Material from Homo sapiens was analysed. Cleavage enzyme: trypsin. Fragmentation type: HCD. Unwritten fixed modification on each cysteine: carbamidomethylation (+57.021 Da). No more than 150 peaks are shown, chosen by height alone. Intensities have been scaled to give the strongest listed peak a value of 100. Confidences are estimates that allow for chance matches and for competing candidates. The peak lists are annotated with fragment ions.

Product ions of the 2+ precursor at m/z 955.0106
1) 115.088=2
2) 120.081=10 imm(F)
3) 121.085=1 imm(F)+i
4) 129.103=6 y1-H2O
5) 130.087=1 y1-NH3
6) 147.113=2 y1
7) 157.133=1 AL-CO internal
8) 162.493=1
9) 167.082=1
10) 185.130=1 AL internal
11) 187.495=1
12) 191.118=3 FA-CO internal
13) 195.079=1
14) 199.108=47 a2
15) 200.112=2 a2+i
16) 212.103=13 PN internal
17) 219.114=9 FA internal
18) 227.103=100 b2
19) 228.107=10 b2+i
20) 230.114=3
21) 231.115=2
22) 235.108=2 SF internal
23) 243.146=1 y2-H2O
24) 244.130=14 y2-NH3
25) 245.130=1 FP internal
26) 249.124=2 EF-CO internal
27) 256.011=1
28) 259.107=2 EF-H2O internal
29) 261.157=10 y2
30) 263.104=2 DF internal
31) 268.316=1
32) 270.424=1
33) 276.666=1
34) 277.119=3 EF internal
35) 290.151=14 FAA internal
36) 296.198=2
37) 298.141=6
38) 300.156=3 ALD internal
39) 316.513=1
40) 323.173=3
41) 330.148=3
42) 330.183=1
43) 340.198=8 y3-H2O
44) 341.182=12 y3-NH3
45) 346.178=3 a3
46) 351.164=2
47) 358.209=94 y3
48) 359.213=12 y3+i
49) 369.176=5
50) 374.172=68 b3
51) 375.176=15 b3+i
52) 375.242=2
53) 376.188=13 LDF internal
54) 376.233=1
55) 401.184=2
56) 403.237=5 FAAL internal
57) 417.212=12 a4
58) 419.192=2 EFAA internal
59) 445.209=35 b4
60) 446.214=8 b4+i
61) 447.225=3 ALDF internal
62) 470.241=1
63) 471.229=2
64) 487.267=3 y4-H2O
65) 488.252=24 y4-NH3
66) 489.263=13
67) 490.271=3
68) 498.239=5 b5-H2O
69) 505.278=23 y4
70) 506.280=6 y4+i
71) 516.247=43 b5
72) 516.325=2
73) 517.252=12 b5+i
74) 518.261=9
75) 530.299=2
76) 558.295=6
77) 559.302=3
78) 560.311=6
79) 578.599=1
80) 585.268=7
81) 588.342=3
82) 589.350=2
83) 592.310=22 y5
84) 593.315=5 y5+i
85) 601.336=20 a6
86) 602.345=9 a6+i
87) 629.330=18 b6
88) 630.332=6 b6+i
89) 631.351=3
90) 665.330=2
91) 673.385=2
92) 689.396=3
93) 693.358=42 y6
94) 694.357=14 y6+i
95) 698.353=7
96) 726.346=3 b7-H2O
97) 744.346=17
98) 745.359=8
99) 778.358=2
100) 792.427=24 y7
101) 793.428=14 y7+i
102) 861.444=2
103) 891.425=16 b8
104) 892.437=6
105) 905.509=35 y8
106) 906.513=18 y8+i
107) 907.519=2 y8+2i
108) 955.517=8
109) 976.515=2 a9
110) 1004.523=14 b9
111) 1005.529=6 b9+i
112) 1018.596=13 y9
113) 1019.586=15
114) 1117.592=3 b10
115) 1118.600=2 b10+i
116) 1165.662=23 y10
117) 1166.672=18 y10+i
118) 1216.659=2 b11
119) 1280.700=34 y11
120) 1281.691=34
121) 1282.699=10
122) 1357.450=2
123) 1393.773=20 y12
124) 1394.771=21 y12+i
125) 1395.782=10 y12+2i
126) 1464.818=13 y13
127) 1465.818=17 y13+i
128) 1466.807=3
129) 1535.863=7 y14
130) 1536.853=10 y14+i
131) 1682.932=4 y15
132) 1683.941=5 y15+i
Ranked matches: {"PEFAALDFILVTSFPNK": "secure"}
Modified residues: none
Molecular formula: C92H137N19O25
Calculated mass: 1908.0033 Da
Precursor mass error: +1.8 ppm
Protein's organism: Homo sapiens
Measured neutral mass: 1908.007 Da
Residues whose order the peaks leave open: P1-E2